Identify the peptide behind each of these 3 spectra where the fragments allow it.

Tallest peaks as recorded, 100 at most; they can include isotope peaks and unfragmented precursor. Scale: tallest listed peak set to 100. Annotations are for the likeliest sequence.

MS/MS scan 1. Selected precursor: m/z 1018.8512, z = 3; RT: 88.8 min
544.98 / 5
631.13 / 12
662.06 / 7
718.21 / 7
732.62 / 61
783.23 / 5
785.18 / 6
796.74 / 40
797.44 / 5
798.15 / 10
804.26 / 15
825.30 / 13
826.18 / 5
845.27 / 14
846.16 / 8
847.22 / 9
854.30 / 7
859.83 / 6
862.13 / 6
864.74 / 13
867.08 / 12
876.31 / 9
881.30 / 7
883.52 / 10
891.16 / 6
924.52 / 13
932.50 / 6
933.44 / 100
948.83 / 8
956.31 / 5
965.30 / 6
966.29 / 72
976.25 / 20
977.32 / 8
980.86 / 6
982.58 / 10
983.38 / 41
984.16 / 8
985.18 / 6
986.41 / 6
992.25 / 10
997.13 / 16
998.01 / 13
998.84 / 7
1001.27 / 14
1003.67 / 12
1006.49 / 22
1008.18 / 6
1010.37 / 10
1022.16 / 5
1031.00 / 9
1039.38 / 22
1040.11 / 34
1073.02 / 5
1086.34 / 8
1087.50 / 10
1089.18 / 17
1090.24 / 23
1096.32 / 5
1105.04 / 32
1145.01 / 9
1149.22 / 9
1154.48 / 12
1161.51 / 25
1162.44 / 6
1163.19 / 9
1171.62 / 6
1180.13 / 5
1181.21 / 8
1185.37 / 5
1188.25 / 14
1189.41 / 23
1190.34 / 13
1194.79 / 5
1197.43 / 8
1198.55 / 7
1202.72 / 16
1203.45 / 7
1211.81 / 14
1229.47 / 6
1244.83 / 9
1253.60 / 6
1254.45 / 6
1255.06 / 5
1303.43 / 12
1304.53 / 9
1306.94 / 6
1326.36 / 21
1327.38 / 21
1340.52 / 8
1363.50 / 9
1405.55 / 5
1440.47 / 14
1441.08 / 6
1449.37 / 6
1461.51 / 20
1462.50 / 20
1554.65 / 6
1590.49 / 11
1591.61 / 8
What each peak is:
631.13: y5+
845.27: y7+ +LT
976.25: y8+ +M
1089.18: y9+ +I
1188.25: y10+ +V
1303.43: y11+ +D
1461.51: y13+ +GT
1590.49: y14+ +E
864.74: y15++ +H
798.15: y21+++
662.06: b4+
804.26: b6+ +AA
891.16: b7+ +S
1326.36: b10+ +QC[Carbamidomethyl]F
732.62: b11++ +H
796.74: b12++ +E
825.30: b13++ +G
933.44: b15++ +TD
983.38: b16++ +V
1039.38: b17++ +I
1105.04: b18++ +M
1211.81: b20++ +LT
1440.47: b24++
1001.27: b8-H2O+
846.16: y7+ 13C
977.32: y8+ 13C
1304.53: y11+ 13C
1327.38: b10+ 13C
1462.50: y13+ 13C
1591.61: y14+ 13C
Peptide call: [TMT6plex]-VGYLAASQC[Carbamidomethyl]FHEGTDVIMLTTNQIR picked at isotope +1
Confidence in the match: strong
Competing matches: n/a
Modified residues: a TMT 6/10/11-plex tag on the N-terminus and carbamidomethylation on C9
Explained intensity: 47%
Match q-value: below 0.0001
Species: Mus musculus
Order taken from the database: V1-L4, Q8-F10, L19-T20, T21-I24

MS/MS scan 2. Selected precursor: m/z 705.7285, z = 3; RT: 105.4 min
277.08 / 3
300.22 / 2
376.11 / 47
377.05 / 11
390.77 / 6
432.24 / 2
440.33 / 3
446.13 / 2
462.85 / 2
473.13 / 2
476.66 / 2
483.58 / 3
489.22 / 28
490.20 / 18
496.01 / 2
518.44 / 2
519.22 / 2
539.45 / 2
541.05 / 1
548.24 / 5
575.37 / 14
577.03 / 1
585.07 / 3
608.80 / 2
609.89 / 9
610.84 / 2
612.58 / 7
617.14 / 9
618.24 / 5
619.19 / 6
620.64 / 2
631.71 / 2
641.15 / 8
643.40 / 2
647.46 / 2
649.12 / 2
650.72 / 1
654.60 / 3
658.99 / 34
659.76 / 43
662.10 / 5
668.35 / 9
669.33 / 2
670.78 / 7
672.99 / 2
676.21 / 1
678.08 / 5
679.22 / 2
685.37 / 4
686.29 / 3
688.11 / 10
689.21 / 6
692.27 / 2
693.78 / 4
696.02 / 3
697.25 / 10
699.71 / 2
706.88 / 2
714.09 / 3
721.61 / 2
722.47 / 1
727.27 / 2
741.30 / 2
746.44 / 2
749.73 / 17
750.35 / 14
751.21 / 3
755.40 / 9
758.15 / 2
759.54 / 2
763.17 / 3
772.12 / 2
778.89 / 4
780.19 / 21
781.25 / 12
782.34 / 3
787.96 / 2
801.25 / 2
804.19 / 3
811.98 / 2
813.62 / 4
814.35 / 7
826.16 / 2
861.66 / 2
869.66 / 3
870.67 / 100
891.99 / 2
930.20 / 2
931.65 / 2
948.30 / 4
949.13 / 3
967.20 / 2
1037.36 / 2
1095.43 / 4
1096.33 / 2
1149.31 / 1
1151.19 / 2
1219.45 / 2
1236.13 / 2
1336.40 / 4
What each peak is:
376.11: y1+ +K[TMT6plex]
489.22: y2+ +I
780.19: y4+ +YQ
483.58: y6++ +SV
575.37: b8++
668.35: b10++ +SV
749.73: b11++ +Y
870.67: b13++ +QI
609.89: b9-H2O++
658.99: b10-H2O++
617.14: y3+ or y9-H2O++
781.25: y4+ 13C
Peptide call: [TMT6plex]-FVAWMN[Deamidated]GLSVYQIK[TMT6plex]
Confidence in the match: moderate
Competing matches: n/a

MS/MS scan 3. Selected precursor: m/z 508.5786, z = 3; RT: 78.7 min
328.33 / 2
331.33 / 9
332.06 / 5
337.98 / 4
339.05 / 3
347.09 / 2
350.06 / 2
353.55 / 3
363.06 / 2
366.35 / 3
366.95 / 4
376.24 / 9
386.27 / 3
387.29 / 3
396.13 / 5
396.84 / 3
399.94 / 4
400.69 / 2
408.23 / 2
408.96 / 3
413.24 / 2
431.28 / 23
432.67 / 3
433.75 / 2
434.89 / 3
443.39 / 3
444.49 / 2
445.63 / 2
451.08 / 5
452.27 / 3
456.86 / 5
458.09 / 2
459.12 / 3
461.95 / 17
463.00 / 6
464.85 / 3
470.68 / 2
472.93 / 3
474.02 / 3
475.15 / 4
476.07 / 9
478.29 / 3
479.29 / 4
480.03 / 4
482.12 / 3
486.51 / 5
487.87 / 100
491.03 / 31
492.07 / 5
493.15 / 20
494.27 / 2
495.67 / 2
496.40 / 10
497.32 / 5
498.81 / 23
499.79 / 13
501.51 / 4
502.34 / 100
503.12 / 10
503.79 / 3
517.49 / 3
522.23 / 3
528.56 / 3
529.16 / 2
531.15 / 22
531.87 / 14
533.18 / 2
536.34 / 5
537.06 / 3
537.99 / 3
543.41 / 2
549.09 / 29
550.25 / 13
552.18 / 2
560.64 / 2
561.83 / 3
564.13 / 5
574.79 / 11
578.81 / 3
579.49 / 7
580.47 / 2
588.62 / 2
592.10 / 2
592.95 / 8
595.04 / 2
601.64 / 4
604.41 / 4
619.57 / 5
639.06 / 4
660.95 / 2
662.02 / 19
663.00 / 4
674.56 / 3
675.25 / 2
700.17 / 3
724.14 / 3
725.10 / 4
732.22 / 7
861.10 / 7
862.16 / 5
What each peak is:
461.95: y4+
549.09: y5+ +S
662.02: y6+ +L
732.22: b5+
487.87: b7++ +EL
331.33: y6++ or b4++
431.28: b6++ or y8++
531.15: b8++ or y5-H2O+
502.34: p-H2O+++
463.00: y4+ 13C
550.25: y5+ 13C
663.00: y6+ 13C
Peptide call: [TMT6plex]-WMGGAELSDDGR picked at isotope +1
Confidence in the match: strong
Competing matches: n/a
Modified residues: a TMT 6/10/11-plex tag on the N-terminus
Explained intensity: 47%
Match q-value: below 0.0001
Species: Mus musculus
Order taken from the database: W1-A5, D9-R12

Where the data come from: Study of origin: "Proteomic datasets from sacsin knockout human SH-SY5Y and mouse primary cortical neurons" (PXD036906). Organism: Mus musculus. The digest was prepared with trypsin. Tandem mass spectra were obtained by CID. Fragment masses are of low resolution, good to about 0.5 m/z.